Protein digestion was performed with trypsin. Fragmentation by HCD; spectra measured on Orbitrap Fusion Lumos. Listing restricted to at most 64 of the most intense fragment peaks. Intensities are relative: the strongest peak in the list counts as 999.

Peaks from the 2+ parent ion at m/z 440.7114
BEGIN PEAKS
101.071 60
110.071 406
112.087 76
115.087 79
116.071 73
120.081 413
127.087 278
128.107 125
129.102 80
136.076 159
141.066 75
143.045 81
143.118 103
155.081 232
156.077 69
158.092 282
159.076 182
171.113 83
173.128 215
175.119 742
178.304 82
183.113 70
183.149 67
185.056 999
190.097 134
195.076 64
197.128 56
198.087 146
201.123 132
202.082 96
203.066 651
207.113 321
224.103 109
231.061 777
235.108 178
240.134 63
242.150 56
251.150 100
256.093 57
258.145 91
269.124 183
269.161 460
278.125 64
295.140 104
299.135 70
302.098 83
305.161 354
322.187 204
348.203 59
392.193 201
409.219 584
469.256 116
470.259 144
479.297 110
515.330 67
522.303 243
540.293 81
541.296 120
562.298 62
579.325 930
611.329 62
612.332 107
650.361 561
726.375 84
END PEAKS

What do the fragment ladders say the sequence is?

The precursor, m/z 440.7114 with charge state 2+, has neutral mass 879.408 Da.

y series read C-terminus first; origin at water plus a proton (19.018):
y1 175.119: +156.101 = R
y2 322.187: +147.068 = F
y3 409.219: +87.032 = S
y4 522.303: +113.084 = L/I
y5 579.325: +57.022 = G
y6 650.361: +71.036 = A
The last y ion falls 230.05 short of MH+, which corresponds to possibly D + D

With a proton (1.007) as the starting point, the b ladder from the N-terminus reads:
b2 231.061: +230.054 = possibly D + D
b3 302.098: +71.037 = A

What the steps support is [gap 230.054]AGLSFR; they leave the rest open. L is written for L/I.

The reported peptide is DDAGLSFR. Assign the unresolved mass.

Gap 230.054 -> DD (230.054)
Its calculated mass is 879.409 Da, and the precursor gives 879.408.

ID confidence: secure, 99%
Fragment ions: 175.119 y1, 322.187 y2, 409.219 y3, 522.303 y4, 579.325 y5, 650.361 y6, 231.061 b2, 302.098 b3, 158.092 y1-NH3, 305.161 y2-NH3, 392.193 y3-NH3, 562.298 y5-NH3, 203.066 a2, 143.118 internal GL-CO, 171.113 internal GL, 173.128 internal LS-CO, 183.113 internal LS-H2O, 201.123 internal LS, 207.113 internal SF-CO, 235.108 internal SF, 240.134 internal GLS-H2O, 242.150 internal AGL, 258.145 internal GLS, 112.087 Imm-R-NH3, 120.081 Imm-F